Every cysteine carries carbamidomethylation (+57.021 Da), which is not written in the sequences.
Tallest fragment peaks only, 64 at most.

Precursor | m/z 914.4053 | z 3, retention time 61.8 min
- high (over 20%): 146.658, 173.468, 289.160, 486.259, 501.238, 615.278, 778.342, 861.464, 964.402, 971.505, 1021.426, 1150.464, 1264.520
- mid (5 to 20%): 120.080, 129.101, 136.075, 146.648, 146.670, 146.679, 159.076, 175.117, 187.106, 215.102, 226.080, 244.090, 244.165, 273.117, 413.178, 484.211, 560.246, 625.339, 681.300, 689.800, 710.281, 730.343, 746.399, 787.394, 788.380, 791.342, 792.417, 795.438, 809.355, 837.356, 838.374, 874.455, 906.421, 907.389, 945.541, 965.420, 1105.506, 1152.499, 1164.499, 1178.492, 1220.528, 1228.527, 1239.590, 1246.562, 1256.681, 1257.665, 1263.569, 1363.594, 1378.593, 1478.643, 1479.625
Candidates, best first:
1) GTGGGTFDDKDLVDVNEGGEYNPDGGR (99%)
Modifications: none
Molecular formula: C113H169N33O47
Intensity explained: 57%
Bonds covered: 15 of 26
Observed mass: 2740.194 Da
Residues the ladder does not order: G1-T2, G5-L12, P23-D24
Peaks accounted for: 175.117 is y_1 +R, 289.160 is y_3 +GG, 501.238 is y_5 +PD, 615.278 is y_6 +N, 778.342 is y_7 +Y, 907.389 is y_8 +E, 964.402 is y_9 +G, 1021.426 is y_10 +G, 1150.464 is y_11 +E, 1264.520 is y_12 +N, 1363.594 is y_13 +V, 159.076 is b_2 +GT, 273.117 is b_4 +GG, 1164.499 is b_12, 1263.569 is b_13 +V, 1378.593 is b_14 +D, 689.800 is b_14(2+), 484.211 is y_5-NH3, 837.356 is y_16-NH3(2+), 413.178 is b_6-H2O, 560.246 is b_7-H2O, 1246.562 is b_13-NH3, 681.300 is b_14-NH3(2+), 730.343 is b_15-H2O(2+), 187.106 is internal VD-CO, 215.102 is internal VD, 226.080 is internal NE-H2O, 244.090 is internal NE, 120.080 is imm F, 136.075 is imm Y

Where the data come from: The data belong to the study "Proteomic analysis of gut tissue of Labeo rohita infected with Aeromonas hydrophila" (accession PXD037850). The sample was taken from Labeo rohita. Sample conditions: material: intestine tissue; treatment: vehicle (PBS injection); time: 48 hours post infection. Peptides were produced with trypsin as the protease. Instrument: Orbitrap Fusion, HCD.